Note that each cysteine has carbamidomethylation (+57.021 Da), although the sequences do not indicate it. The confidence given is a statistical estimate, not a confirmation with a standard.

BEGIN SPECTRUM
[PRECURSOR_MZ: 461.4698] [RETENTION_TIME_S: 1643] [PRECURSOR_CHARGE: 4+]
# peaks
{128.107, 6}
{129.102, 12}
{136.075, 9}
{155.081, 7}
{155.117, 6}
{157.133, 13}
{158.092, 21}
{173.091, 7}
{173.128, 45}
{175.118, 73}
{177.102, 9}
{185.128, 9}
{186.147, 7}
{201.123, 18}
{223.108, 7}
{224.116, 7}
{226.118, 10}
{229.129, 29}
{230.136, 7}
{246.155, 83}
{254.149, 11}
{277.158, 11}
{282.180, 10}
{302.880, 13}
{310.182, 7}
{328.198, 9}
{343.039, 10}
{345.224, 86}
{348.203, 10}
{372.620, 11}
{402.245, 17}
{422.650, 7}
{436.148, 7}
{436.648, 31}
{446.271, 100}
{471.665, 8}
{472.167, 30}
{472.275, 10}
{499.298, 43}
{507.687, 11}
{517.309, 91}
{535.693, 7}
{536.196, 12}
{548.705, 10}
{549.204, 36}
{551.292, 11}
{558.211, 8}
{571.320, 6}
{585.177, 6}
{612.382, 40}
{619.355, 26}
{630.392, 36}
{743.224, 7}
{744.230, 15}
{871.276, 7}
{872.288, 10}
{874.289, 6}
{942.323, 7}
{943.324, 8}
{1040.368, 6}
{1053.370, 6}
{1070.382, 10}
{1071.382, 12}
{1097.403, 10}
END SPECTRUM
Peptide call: ISVM[+15.9949]GGEQAATVLATVAR, carrying an iron(III) ion in place of three protons (+52.911 Da) at an undetermined site (confidence 90%)
Taxon: Mus musculus | Neutral mass: 1841.850 Da
Ions assigned: int(AT-H2O) at 155.081 | int(LA-CO) at 157.133 | y1-NH3 at 158.092 | int(AT) at 173.091 | a2 at 173.128 | y1 at 175.118 | int(LA) at 185.128 | b2 at 201.123 | y2-NH3 at 229.129 | y2 at 246.155 | b3-H2O at 282.180 | y3-NH3 at 328.198 | y3 at 345.224 | y4 at 446.271 | y5-H2O at 499.298 | y5 at 517.309 | y6-H2O at 612.382 | y6 at 630.392 | b7 at 743.224 | b8 at 871.276 | b9 at 942.323

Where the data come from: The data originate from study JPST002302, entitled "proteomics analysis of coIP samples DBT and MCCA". Organism(s): Mus musculus. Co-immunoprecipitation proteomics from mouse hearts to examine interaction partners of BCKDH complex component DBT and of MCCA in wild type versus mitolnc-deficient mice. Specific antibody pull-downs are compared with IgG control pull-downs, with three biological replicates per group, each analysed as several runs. The sample: genotype: wild type; treatment: anti-MCCA antibody pull-down. Peptides were generated by digestion with trypsin. Instrument: Q Exactive, HCD.